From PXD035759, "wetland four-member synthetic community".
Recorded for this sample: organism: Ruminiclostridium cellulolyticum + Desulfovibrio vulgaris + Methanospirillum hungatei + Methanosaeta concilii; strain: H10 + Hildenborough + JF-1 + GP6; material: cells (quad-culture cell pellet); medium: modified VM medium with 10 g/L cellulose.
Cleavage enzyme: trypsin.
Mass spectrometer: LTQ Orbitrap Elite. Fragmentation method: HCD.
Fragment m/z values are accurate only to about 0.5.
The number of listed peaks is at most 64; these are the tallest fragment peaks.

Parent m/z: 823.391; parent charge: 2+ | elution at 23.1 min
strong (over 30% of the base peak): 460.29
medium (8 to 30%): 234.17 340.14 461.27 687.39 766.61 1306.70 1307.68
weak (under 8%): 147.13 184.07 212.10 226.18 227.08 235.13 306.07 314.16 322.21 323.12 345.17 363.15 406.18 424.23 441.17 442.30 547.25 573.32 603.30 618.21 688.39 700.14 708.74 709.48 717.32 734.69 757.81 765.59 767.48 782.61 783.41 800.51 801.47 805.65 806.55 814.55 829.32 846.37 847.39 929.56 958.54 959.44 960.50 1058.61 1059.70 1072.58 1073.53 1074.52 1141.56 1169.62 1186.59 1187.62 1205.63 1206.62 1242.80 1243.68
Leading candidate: NPQTM(ox)EEINIPESK (near certain, 99%)
Mods: oxidation on M5
Share of listed intensity explained: 76%
Source protein: Histone family protein DNA-binding protein (Ccel_3085, B8I051)
Location: 62-75
Assignments: y1+ 147.13, a2+ 184.07, b2+ 212.10, y2+ 234.17, b3-H2O+ 322.21, b3-NH3+ 323.12, b3+ 340.14, y3-H2O+ 345.17, y3+ 363.15, b4-NH3+ 424.23, b4+ 441.17, y4-H2O+ 442.30, y4+ 460.29, y4+ M+1 461.27, y5+ 573.32, y10++ 603.30, y6+ 687.39, y6+ M+1 688.39, b6+ 717.32, y13++ 766.61, y7+ 800.51, y7+ M+1 801.47, prec-H2O++ 814.55, b7-NH3+ 829.32, b7+ 846.37, y8+ 929.56, b8+ 959.44, b8+ M+1 960.50, y9+ 1058.61, y9+ M+1 1059.70, b9+ 1073.53, b9+ M+1 1074.52, b10-NH3+ 1169.62, b10+ 1186.59, y10+ 1205.63, y10+ M+1 1206.62, y11+ 1306.70, y11+ M+1 1307.68